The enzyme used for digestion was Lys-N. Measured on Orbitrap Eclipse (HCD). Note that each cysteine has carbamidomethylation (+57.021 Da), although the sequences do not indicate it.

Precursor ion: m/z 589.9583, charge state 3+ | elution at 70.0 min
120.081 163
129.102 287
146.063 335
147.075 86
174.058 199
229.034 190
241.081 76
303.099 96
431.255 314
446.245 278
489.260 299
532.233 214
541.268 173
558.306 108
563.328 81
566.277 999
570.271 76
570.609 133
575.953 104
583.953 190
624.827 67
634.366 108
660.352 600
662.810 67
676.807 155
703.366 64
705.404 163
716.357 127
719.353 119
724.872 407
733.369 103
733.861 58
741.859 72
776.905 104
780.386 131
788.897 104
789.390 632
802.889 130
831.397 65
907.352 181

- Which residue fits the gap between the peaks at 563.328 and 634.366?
  That is a gap of 71.038, so it matches alanine (A) (residue mass 71.037).

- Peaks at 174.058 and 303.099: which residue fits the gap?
  The spacing of 129.041 matches glutamate (E), whose residue mass is 129.043.

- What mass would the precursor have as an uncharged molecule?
  1766.853 Da, obtained as 3 × (m/z − 1.00728).

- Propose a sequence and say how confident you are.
  1. (ac)-MEEGFRDRAAFIRGA, probability 0.99

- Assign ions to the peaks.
  Imm-F 120.08, a1 146.06, y2 147.08, b1 174.06, b2 303.10, y8^2+ 431.26, y12^3+ 446.25, y13^3+ 489.26, b8^2+ 532.23, y10-NH3^2+ 558.31, y5 563.33, prec-H2O^3+ 583.95, y6 634.37, y12-NH3^2+ 660.35, b11^2+ 676.81, y7 705.40, y13-NH3^2+ 724.87, y14-H2O^2+ 788.90, y14-NH3^2+ 789.39, b13-NH3^2+ 802.89, b14-NH3^2+ 831.40, b7 907.35